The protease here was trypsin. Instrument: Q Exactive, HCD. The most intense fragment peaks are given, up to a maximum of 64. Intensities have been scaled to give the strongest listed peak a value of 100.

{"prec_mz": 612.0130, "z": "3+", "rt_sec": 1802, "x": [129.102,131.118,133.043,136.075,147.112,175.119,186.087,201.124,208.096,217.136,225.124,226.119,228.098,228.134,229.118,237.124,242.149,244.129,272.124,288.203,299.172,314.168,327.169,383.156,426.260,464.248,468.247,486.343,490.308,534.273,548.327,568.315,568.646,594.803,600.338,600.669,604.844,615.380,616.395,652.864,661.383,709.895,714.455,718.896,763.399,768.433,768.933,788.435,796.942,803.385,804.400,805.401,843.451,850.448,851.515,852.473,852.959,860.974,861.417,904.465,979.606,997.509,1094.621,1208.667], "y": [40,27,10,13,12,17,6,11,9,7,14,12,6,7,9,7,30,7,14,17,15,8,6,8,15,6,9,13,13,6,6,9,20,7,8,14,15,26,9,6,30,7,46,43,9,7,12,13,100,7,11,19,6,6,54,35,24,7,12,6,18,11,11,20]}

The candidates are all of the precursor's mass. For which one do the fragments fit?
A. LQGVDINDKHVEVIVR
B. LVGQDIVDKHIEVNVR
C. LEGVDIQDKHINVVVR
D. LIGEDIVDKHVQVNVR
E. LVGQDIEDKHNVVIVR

Answer: A
Counting the matched b and y ions gives 18 for A, 6 for B, 2 for C, 3 for D and 7 for E.

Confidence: near certain, 99%
Ion assignments: 796.942 is y14²⁺, 851.515 is y7, 714.455 is y6, 718.896 is y12²⁺, 852.473 is y15-NH3²⁺, 661.383 is y11²⁺, 242.149 is b2, 615.380 is y5, 1208.667 is y10, 979.606 is y8, 175.119 is y1, 299.172 is b3, 604.844 is y10²⁺, 426.260 is y7²⁺, 225.124 is b2-NH3, 272.124 is internal GVD, 788.435 is y14-NH3²⁺, 490.308 is y8²⁺, 486.343 is y4, 768.933 is y13²⁺ isotope, 1094.621 is y9, 201.124 is internal DI-CO, 229.118 is internal DI, 228.134 is internal IN, 244.129 is internal DK, 768.433 is y13²⁺, 709.895 is y12-H2O²⁺, 860.974 is y15²⁺, 186.087 is internal QG, 652.864 is y11-NH3²⁺